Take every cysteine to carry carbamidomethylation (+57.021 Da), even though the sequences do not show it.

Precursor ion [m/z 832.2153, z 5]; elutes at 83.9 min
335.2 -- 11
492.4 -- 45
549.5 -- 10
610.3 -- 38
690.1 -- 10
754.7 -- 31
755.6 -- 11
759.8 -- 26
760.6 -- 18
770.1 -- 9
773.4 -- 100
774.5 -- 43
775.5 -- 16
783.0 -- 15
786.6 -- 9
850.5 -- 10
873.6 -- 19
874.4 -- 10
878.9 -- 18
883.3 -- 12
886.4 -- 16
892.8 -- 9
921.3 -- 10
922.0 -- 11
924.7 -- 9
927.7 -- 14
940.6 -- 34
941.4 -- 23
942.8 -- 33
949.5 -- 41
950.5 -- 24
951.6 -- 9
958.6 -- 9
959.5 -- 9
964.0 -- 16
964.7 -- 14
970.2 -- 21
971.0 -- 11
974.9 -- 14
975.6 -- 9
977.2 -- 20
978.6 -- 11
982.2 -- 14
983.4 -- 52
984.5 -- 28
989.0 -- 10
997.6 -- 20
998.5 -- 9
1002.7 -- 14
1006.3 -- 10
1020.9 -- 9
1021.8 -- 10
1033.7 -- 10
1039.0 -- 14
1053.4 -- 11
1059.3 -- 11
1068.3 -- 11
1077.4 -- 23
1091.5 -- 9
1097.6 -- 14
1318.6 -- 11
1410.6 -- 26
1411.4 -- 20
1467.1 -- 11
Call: LLSLHGNDVSTLQEGIFADVTSLSHLAIGANPLYCDCR [0.90]
Formula: C180H286N50O59S2
Cleavages seen: 14 of 37
Protein match: Slit homolog 1 protein (Slit1, Q80TR4)
Protein's organism: Mus musculus
Precursor neutral mass: 4156.040 Da
Fragment annotation: y2 = 335.2; y7++ = 492.4; y8++ = 549.5; y4 = 610.3; b13++ = 690.1; b14++ = 754.7; y5 = 773.4; y5 13C = 774.5; b15++ = 783.0; b8 = 850.5; y6 = 886.4; b27+++ = 940.6; b9 = 949.5; b9 13C = 950.5; y7 = 983.4; y7 13C = 984.5; b19++ = 1006.3; b28++ = 1467.1

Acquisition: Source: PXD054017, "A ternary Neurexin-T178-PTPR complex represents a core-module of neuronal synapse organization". Species in the dataset: Mus musculus and Rattus norvegicus. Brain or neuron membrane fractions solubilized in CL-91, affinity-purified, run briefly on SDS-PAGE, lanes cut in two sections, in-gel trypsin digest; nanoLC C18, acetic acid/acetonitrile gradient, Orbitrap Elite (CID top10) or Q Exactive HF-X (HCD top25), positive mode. The peptides result from digestion with trypsin. The experiment used CID for fragmentation. MS2 resolution: low (0.5 m/z tolerance).